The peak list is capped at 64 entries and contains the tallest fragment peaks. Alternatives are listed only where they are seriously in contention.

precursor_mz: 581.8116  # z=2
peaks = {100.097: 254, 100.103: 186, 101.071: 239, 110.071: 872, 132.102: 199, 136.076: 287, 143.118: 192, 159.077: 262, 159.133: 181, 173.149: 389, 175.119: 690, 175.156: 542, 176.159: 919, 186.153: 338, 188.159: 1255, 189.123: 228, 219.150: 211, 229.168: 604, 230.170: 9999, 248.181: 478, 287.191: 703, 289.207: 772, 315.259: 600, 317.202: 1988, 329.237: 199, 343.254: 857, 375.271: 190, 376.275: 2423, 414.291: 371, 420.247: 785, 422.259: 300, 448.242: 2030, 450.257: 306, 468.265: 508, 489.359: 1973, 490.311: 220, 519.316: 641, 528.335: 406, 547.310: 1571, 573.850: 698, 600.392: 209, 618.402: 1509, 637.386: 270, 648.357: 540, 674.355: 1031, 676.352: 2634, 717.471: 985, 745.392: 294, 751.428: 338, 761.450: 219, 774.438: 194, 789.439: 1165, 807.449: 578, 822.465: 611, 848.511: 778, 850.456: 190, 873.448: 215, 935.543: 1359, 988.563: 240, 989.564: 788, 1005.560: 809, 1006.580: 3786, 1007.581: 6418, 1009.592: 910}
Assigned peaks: y1 +L = 132.10 | y2 +G = 189.12 | b1 +[+229.1629]-V = 329.24 | b4 +ETD = 674.36 | b5 +A = 745.39 | b6 +Q = 873.45 | immonium Q = 101.07 | whole tag = 230.17
Assignment: [+229.1629]-VETDAQTGL (prob. 75%)

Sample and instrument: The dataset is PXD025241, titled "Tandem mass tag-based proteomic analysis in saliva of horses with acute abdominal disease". Sample organism: Equus caballus. The study asks how the salivary proteome of horses changes with acute abdominal disease, to find possible biomarkers. Saliva from diseased horses and healthy horses was labelled with TMT 6-plex and run in multiplexed sets, each containing a pooled internal standard. Digestion enzyme: trypsin. Note that the instrument was Q Exactive Plus.